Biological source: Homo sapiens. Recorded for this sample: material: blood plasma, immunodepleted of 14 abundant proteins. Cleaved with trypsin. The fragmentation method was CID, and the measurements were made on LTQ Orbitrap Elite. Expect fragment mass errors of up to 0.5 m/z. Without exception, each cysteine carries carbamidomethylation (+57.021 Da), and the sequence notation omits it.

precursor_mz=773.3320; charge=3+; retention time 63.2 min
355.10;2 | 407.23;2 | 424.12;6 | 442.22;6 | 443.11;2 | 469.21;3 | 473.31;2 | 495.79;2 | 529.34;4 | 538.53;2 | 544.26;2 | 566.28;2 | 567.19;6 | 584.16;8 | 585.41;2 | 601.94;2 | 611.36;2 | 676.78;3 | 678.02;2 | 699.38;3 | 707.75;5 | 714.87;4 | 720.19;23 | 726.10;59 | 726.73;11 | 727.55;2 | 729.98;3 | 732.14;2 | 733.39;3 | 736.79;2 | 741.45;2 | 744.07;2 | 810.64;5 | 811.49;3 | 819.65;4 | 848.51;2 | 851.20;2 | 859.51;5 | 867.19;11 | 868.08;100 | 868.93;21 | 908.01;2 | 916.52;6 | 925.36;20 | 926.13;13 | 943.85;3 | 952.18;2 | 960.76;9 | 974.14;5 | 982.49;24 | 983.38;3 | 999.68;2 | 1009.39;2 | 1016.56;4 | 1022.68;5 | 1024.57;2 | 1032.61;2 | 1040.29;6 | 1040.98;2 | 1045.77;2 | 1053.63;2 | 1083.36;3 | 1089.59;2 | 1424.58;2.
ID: [Formyl]-NPDNDPQGPWCYTTDPEKR
Reliability: 0.80
Identified fragments:
mz,ion
868.08,y14(2+)
726.10,y18(3+)
982.49,y16(2+)
720.19,y18-H2O(3+)
925.36,y15(2+)
726.73,y11(2+)
584.16,b5
567.19,b5-NH3
1040.29,y17(2+)
529.34,y4
819.65,y13(2+)
469.21,b4
943.85,b16(2+)
355.10,b3
736.79,b12(2+)
473.31,b9-H2O(2+)